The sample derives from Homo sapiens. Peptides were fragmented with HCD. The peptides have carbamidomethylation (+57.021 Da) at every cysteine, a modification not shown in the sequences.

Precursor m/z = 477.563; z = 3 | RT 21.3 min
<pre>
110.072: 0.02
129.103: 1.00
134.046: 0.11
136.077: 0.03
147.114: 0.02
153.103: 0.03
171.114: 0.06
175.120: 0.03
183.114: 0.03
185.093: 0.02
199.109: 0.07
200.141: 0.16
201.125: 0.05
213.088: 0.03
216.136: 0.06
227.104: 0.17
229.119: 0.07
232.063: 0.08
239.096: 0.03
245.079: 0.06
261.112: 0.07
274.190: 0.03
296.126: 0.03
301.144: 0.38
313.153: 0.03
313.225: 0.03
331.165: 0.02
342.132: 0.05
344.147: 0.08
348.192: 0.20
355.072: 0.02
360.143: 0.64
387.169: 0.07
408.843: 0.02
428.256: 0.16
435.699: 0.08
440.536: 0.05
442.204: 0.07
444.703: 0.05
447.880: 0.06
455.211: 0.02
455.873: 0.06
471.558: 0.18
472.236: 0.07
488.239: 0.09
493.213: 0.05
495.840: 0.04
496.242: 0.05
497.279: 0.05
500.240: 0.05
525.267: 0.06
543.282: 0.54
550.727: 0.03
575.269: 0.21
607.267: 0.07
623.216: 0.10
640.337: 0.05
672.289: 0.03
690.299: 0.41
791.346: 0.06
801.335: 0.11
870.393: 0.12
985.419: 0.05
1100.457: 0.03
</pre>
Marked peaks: 134.05 [y1], 171.11 [int PT-CO], 183.11 [b2-NH3], 185.09 [int DP-CO], 199.11 [int PT], 200.14 [b2], 201.13 [int ID-CO], 213.09 [int DP], 216.14 [int SK], 227.10 [int PE], 229.12 [int ID], 245.08 [y2-H2O], 313.15 [int DSK-H2O], 313.23 [b3], 331.17 [int DSK], 342.13 [y3-H2O], 344.15 [int IDD], 360.14 [y3], 387.17 [y7-H2O^2], 428.26 [b4], 435.70 [y8-H2O^2], 444.70 [y8^2], 471.56 [prec-H2O^3], 488.24 [y4], 493.21 [y9-H2O^2], 525.27 [b5-H2O], 543.28 [b5], 550.73 [y10-H2O^2], 575.27 [y5], 607.27 [y11-H2O^2], 640.34 [b6], 672.29 [y6-H2O], 690.30 [y6], 791.35 [y7], 870.39 [y8-H2O], 985.42 [y9-H2O], 1100.46 [y10-H2O]
Best match: AKIDDPTDSKPED, probability 99%
Modified residues: none
Molecular formula: C59H95N15O26
Intensity explained: 60%
Source protein: Calreticulin (CALR, P27797)
Residues: 223-235
Measured neutral mass: 1429.667 Da
Order not shown by the fragments: A1-K2, P11-E12